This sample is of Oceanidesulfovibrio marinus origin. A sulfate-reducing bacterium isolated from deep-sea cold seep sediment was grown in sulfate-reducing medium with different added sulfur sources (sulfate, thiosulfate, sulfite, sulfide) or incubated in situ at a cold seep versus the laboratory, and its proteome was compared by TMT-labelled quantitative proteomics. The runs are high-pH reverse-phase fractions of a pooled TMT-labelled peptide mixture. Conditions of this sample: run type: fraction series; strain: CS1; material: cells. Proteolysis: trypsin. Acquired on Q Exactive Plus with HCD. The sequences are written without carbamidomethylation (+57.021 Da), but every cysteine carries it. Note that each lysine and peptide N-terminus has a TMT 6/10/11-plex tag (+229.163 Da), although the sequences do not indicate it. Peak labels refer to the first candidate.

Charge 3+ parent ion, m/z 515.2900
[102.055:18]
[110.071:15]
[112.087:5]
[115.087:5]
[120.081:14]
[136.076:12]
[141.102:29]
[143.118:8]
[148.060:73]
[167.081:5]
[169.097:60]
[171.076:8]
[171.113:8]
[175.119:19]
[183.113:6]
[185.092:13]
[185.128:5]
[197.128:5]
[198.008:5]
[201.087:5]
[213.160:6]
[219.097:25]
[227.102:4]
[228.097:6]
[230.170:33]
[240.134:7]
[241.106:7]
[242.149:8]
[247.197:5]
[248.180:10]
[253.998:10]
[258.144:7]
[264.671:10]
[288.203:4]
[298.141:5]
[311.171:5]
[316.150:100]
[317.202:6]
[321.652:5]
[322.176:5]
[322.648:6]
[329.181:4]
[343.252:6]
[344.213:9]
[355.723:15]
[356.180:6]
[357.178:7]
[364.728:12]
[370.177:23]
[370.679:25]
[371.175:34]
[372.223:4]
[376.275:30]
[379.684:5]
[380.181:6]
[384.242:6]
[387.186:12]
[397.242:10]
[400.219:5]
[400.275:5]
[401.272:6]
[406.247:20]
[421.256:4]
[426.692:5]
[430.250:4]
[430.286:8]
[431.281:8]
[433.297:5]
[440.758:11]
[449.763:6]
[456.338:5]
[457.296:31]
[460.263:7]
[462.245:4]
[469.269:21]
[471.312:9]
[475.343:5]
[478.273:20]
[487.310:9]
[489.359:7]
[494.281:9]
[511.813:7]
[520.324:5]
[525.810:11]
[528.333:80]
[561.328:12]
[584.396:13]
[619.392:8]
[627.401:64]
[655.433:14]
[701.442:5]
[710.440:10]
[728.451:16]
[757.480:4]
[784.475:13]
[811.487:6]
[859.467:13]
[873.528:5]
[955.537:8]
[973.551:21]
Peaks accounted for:
* 316.15 = y3+
* 528.33 = b3+
* 148.06 = y1+
* 627.40 = b4+
* 230.17 = tag ion
* 457.30 = b2+
* 219.10 = y2+
* 973.55 = b8+
* 102.06 = immonium E
* 728.45 = b5+
* 387.19 = y4+
* 710.44 = b5-H2O+
* 344.21 = b1+
* 955.54 = b8-H2O+
* 242.15 = internal-GIA
* 258.14 = internal-SGI
* 240.13 = internal-AAP
* 811.49 = b6-H2O+
* 298.14 = y3-H2O+
* 311.17 = internal-AAPA
* 201.09 = y2-H2O+
* 329.18 = internal-SGIA
Assignment: NLAVTTSGIAAPAE
Confidence: 99%
Modifications: only the fixed ones | Formula: C64[13C]4H115N16[15N]O23 | Error: +1.6 ppm | Explained intensity: 41% | Bond coverage: 10 of 13 | Taxon: Oceanidesulfovibrio marinus | Stretches of unproven order: T6-G8, I9-A10